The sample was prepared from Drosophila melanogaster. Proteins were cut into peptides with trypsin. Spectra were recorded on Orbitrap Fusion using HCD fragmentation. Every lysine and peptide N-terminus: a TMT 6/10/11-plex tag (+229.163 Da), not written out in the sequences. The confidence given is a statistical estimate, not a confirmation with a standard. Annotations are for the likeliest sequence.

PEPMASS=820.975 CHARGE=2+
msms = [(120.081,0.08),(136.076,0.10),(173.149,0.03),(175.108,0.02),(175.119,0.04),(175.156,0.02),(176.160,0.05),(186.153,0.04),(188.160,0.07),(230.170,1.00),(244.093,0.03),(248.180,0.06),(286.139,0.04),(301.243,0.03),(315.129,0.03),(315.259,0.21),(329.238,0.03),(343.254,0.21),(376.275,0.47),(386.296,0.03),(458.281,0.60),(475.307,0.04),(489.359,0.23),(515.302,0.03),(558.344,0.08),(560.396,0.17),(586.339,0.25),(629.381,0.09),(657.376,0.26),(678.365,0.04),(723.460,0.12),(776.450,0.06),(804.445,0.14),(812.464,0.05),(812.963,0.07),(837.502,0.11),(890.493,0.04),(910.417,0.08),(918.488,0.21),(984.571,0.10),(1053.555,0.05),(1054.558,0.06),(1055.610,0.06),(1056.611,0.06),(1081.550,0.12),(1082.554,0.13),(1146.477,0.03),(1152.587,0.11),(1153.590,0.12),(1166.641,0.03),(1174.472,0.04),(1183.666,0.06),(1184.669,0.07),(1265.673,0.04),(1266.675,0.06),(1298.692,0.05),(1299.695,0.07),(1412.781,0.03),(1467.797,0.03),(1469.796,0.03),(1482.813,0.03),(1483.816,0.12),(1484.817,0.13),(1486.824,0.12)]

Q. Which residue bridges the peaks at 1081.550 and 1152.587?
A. The gap equals 71.037 and corresponds to alanine (A), which has a residue mass of 71.037.

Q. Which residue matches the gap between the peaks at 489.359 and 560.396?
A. The residue matching the gap of 71.037 is alanine (A), residue mass 71.037.

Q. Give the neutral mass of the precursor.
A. That works out to 1639.935 Da: (m/z − 1.00728) × 2.

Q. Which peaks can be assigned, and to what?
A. y1 = 376.275; y2 = 489.359; y3 = 560.396; y4 = 723.460; y5 = 837.502; y6 = 984.571; y7 = 1055.610; y8 = 1183.666; y9 = 1298.692; b1 = 343.254; b2 = 458.281; b3 = 586.339; b4 = 657.376; b5 = 804.445; b6 = 918.488; b7 = 1081.550; b8 = 1152.587; b9 = 1265.673; y8-NH3 = 1166.641; a1 = 315.259; a3 = 558.344; a4 = 629.381; a5 = 776.450; a6 = 890.493; a7 = 1053.555; parent-NH3²⁺ = 812.464; int. DQ = 244.093; int. DQA = 315.129; imm F = 120.081; imm Y = 136.076; intact tag = 230.170; parent-NH3²⁺ iso1 = 812.963; a7 iso1 = 1054.558; y7 iso1 = 1056.611; b7 iso1 = 1082.554; b8 iso1 = 1153.590; y8 iso1 = 1184.669; y9 iso1 = 1299.695

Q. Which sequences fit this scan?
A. IDQAFNYALK (confidence 0.99)

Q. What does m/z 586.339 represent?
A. m/z 586.339 is identified as b3, representing the first 3 residues (IDQ), charge 1+.

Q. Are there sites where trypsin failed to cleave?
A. There are none.

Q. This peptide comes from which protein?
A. E3 SUMO-protein ligase RanBP2 (Nup358, A0A0B4K7J2), residues 195 to 204.

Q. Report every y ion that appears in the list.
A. y1, y2, y3, y4, y5, y6, y7, y8 and y9.